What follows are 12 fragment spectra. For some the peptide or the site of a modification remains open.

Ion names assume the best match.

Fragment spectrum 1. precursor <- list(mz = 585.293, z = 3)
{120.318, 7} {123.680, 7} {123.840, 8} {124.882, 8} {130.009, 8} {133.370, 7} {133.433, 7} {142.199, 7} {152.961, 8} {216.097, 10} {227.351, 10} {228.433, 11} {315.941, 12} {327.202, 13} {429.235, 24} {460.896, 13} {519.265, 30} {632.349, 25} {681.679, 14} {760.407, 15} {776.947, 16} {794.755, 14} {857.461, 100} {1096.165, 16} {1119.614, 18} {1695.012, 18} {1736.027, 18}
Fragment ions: 519.265 (y4); 632.349 (y5 +I); 760.407 (y6 +Q); 857.461 (y7 +P); 429.235 (y7^2); 216.097 (b2 +SQ)
Proposed sequence: SQYQYNLPQISWAR
Assignment confidence: good

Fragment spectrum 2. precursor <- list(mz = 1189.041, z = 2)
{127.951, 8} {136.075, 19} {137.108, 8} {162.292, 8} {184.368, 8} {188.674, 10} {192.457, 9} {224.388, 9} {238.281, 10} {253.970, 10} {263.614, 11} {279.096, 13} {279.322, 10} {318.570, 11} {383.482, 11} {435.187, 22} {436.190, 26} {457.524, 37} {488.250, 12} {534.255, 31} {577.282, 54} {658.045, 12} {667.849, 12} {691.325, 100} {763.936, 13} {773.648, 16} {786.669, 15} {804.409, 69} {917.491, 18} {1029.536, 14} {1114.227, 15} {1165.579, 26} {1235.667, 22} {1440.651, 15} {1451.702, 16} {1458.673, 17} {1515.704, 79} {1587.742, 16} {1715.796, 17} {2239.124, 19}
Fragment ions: 577.282 (y5); 691.325 (y6 +N); 804.409 (y7 +L); 917.491 (y8 +I); 1165.579 (y10 +TM[+15.9949]); 279.096 (b2 +YD); 435.187 (b4 +VG); 534.255 (b5 +V); 1440.651 (y12-17); 488.250 (int M[+15.9949]ILN); 136.075 (Y immonium)
Proposed sequence: YDVGVEEAGEYTM[+15.9949]ILNSDEVK
Assignment confidence: good

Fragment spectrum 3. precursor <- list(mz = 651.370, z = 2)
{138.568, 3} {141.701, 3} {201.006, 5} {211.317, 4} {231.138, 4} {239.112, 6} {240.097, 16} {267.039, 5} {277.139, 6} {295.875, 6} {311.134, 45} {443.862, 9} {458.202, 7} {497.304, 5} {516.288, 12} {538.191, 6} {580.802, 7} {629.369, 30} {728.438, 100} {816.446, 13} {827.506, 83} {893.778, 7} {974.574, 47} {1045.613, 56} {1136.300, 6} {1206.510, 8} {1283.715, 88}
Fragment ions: 516.288 (y4); 629.369 (y5 +I); 728.438 (y6 +V); 827.506 (y7 +V); 974.574 (y8 +F); 1045.613 (y9 +A); 239.112 (b2-18); 240.097 (b2-17); 311.134 (b3-17); 458.202 (b4-17)
Proposed sequence: QQAFVVINNLR
Assignment confidence: firm

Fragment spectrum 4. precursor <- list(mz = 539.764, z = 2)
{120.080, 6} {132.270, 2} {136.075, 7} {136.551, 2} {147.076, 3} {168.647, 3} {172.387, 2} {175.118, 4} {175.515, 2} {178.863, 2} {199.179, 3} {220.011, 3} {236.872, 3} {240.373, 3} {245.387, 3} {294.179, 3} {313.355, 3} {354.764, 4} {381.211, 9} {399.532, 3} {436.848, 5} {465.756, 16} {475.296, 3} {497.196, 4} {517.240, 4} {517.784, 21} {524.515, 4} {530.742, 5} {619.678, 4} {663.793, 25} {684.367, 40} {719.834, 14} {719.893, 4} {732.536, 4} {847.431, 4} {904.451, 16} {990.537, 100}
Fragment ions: 294.179 (y2 +FK); 381.211 (y3 +S); 684.367 (y6 +GFV); 847.431 (y7 +Y); 904.451 (y8 +G); 147.076 (a2); 120.080 (F immonium); 136.075 (Y immonium)
Proposed sequence: SSGYGFVSFK
Assignment confidence: firm

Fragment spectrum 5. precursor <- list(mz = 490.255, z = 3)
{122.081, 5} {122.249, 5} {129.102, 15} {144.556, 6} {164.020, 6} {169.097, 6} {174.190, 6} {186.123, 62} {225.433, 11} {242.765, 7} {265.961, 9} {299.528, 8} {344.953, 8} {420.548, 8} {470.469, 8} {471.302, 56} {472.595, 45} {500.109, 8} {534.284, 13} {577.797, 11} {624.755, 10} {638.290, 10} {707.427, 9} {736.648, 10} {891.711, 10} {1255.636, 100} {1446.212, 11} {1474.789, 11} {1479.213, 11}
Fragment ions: 471.302 (y4); 707.427 (y6 +HV); 534.284 (y10^2); 577.797 (y11^2 +S); 1255.636 (y12 +T); 186.123 (a2); 169.097 (int PA)
Proposed sequence: NVTSGESSHVPAKR
Assignment confidence: good

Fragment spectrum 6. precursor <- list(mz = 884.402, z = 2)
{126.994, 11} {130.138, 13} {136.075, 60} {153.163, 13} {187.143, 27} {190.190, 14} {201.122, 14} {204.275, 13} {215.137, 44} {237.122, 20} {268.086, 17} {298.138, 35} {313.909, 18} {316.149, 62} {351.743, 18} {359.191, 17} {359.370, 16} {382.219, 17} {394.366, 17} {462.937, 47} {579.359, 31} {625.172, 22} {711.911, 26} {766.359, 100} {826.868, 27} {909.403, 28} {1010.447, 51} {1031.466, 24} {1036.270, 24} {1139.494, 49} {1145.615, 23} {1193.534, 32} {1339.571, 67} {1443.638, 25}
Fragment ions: 909.403 (y8); 1010.447 (y9 +T); 1139.494 (y10 +E); 1339.571 (y12 +AE); 201.122 (b2 +LS); 316.149 (b3 +D); 298.138 (b3-18)
Proposed sequence: LSDIAEETDSFGEAQR
Assignment confidence: good

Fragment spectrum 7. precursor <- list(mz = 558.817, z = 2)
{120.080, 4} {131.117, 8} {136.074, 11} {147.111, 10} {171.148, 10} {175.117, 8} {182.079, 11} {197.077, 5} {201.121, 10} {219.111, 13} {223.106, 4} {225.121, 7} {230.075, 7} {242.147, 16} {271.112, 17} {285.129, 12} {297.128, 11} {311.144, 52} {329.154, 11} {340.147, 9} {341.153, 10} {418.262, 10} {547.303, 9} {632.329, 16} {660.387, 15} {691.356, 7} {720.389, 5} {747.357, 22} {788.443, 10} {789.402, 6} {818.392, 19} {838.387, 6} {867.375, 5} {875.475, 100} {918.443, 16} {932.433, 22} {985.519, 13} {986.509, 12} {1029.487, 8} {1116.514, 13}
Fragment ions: 147.111 (y1 +K); 418.262 (y4 +SAL); 547.303 (y5 +E); 660.387 (y6 +L); 788.443 (y7 +Q); 875.475 (y8 +S); 242.147 (b2 +LQ); 985.519 (y9-18); 986.509 (y9-17); 225.121 (b2-17)
Proposed sequence: LQSQLESALK
Assignment confidence: firm

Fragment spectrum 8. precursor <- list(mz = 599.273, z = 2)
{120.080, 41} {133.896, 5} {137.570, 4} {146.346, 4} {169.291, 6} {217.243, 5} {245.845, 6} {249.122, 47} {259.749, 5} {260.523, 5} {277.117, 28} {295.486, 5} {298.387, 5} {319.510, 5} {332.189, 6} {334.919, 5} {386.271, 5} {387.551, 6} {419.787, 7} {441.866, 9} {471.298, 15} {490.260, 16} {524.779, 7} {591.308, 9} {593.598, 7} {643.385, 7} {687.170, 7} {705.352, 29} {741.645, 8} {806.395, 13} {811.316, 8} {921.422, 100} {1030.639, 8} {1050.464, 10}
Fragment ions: 332.189 (y3 +GQK); 490.260 (y5 +AS); 591.308 (y6 +T); 705.352 (y7 +N); 806.395 (y8 +T); 921.422 (y9 +D); 1050.464 (y10 +E); 277.117 (b2 +FE); 249.122 (a2); 120.080 (F immonium)
Proposed sequence: FEDTNTASGQK
Assignment confidence: firm

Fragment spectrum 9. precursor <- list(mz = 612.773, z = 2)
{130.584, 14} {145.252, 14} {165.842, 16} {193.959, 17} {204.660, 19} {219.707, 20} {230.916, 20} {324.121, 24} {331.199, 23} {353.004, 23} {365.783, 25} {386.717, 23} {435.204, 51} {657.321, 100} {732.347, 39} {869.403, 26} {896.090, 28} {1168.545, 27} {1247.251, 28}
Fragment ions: 331.199 (y3 +PSK); 657.321 (y6 +PND); 869.403 (y8 +PD); 435.204 (y8^2)
Proposed sequence: EPEPDPNDPSK
Assignment confidence: good

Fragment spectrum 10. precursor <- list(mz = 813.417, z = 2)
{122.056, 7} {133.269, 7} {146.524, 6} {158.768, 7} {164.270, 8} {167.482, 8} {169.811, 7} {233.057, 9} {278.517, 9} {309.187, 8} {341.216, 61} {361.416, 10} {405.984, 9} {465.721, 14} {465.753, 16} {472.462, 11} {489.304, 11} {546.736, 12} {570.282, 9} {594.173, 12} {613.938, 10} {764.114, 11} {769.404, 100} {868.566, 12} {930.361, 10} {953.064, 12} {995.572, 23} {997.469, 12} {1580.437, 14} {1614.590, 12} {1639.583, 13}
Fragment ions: 341.216 (y3 +PPK); 769.404 (y7); 995.572 (y9 +II)
Proposed sequence: VASEDEIIPETTPPK
Assignment confidence: tentative

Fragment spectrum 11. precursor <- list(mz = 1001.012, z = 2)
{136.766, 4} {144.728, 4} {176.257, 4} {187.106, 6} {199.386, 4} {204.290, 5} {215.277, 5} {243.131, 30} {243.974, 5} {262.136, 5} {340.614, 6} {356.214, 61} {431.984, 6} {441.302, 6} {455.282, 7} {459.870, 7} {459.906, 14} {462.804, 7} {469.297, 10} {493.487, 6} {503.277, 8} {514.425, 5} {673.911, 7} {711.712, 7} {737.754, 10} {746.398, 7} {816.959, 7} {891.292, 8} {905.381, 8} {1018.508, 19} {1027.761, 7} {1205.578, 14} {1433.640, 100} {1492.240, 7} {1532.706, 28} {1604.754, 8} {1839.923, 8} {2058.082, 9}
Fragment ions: 262.136 (y2 +DK); 503.277 (y4 +QL); 746.398 (y7 +SGV); 1018.508 (y10 +TGN); 1433.640 (y14); 1532.706 (y15 +V); 243.131 (b2 +LE); 356.214 (b3 +L); 469.297 (b4 +L); 441.302 (a4); 455.282 (int ELLV)
Proposed sequence: LELLVDNGETGNSGVQLDK
Assignment confidence: good

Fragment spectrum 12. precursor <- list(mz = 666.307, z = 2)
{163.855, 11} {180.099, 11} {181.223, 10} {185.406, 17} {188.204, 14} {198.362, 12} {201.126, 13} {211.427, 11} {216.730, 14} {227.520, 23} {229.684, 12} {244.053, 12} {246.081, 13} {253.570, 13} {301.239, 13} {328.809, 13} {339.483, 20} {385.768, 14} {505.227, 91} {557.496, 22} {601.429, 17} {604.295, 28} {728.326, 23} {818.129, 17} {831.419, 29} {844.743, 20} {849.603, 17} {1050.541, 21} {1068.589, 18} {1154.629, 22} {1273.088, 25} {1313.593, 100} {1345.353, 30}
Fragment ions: 505.227 (y5); 604.295 (y6 +V); 831.419 (y8 +NI); 728.326 (b6)
Proposed sequence: QEQDNIVGGDEK
Assignment confidence: good

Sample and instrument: Organism of origin: Arabidopsis thaliana. The peptides result from digestion with trypsin. Measured on Q Exactive. Multiply charged fragments may be listed at their singly charged m/z, since the data were charge-deconvoluted.